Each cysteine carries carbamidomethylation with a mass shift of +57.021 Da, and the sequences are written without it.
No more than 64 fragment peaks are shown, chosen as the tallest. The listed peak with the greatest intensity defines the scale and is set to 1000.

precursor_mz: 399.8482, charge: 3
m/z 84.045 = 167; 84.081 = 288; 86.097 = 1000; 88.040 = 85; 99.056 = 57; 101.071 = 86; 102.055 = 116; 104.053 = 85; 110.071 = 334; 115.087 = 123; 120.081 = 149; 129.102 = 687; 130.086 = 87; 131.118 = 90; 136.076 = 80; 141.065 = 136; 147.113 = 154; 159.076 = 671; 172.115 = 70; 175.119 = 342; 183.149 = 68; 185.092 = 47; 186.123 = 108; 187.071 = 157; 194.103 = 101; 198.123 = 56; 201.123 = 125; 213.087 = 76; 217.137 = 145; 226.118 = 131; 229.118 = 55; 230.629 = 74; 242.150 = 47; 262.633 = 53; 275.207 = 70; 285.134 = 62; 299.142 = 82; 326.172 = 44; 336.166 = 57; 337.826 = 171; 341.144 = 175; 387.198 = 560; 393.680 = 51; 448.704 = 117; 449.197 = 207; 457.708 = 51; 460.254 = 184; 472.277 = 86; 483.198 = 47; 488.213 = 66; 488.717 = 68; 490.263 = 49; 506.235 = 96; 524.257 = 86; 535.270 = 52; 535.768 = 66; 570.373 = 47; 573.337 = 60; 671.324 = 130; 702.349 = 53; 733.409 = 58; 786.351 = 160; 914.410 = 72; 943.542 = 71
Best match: DAPQDFHPDR
Posterior probability: 0.99
Close rivals: none in contention
Molecular formula: C51H72N16O18
Monoisotopic mass: 1196.5210 Da
Precursor error: +1.4 ppm
Share of listed intensity explained: 45%
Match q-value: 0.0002
Source protein: Filamin-A (FLNA, P21333)
Location: 665-674
Fragment ions:
159.08 → a2
387.20 → y3
175.12 → y1
110.07 → imm H
449.20 → y7-NH3²⁺
341.14 → internal-PQD
337.83 → y8³⁺
84.05 → imm Q-NH3
786.35 → y6
187.07 → b2
120.08 → imm F
671.32 → y5
448.70 → y7-H2O²⁺
194.10 → y3²⁺
506.24 → y8²⁺
101.07 → imm Q
524.26 → y4
88.04 → a1
914.41 → y7
488.21 → internal-PQDF
336.17 → y5²⁺
262.63 → y4²⁺
393.68 → y6²⁺
457.71 → y7²⁺

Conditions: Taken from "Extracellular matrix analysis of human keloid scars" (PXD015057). Biological source: Homo sapiens. Experimental condition: material: dermis (de-epithelialized skin); extract: 0.5 M sodium chloride (loosely bound ECM fraction). Protease for the digest: trypsin. MS used: Q Exactive.